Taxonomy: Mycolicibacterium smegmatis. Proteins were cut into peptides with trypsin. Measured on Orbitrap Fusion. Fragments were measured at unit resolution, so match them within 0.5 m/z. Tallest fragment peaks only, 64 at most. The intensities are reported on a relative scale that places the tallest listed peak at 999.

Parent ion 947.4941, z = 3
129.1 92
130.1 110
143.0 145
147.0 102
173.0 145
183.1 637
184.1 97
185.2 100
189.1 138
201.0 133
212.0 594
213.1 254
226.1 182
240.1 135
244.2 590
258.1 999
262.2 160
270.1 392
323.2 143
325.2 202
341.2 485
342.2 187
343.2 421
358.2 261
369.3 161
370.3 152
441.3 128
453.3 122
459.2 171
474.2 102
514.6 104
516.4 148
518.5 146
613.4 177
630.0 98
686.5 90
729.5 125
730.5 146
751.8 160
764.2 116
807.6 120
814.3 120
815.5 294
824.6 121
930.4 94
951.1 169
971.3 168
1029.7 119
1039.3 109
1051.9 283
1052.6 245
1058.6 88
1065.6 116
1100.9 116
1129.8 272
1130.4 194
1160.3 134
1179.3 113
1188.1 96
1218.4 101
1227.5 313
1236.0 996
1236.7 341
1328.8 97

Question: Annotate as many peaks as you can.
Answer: 129.1 -> y1-H2O, 147.0 -> y1, 173.0 -> a2, 183.1 -> b2-H2O, 201.0 -> b2, 226.1 -> y2-H2O, 240.1 -> b3-H2O, 244.2 -> y2, 258.1 -> b3, 341.2 -> y3-NH3, 343.2 -> y6 2+ or a4, 358.2 -> y3, 441.3 -> y4-H2O, 459.2 -> y4, 814.3 -> y7, 1051.9 -> y19 2+, 1100.9 -> y20 2+, 1129.8 -> y21 2+, 1236.0 -> y23 2+, 1328.8 -> y12

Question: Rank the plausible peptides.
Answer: EAGLPDGVFNVLQGDKTAVDELLTNPK (firm)

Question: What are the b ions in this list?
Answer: b2 and b3.